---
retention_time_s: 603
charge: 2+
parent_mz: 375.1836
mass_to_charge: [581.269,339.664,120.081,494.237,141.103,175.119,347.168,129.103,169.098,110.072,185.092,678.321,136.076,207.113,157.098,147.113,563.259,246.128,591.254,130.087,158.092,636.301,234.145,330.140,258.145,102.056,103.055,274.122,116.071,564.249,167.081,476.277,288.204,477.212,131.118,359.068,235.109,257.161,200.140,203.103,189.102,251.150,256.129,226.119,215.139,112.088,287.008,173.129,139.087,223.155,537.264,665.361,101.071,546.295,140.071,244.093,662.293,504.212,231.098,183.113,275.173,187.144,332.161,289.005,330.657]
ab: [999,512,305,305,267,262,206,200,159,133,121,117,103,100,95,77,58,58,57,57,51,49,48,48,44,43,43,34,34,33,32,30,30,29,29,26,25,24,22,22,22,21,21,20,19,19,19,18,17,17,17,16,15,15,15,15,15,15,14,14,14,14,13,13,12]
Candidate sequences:
* APSFGDR 0.98
Mods: none
Elemental formula: C32H48N10O11
Cleavages seen: 5 of 6
Protein match: 60 kDa chaperonin (PF3D7_1232100, Q8I0V3)
Residues: 344-350
Neutral mass: 748.353 Da
Order taken from the database: G5-D6
Fragment assignments: 175.119 y1, 347.168 y3, 494.237 y4, 581.269 y5, 678.321 y6, 339.664 y6^2+, 169.098 b2, 256.129 b3, 158.092 y1-NH3, 330.140 y3-NH3, 477.212 y4-NH3, 563.259 y5-H2O, 330.657 y6-H2O^2+, 141.103 a2, 157.098 int(PS-CO), 167.081 int(PS-H2O), 185.092 int(PS), 207.113 int(SF-CO), 235.109 int(SF), 332.161 int(PSF), 504.212 int(PSFGD), 112.088 R-NH3 immonium, 120.081 F immonium

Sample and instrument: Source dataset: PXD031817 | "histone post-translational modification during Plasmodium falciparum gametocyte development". The sample is from Plasmodium falciparum 3D7. Sample details: strain: 3D7; material: gametocytes; extract: acid-extracted histones, in-gel digest. Proteolysis was carried out with trypsin. Instrument of acquisition: Q Exactive Plus.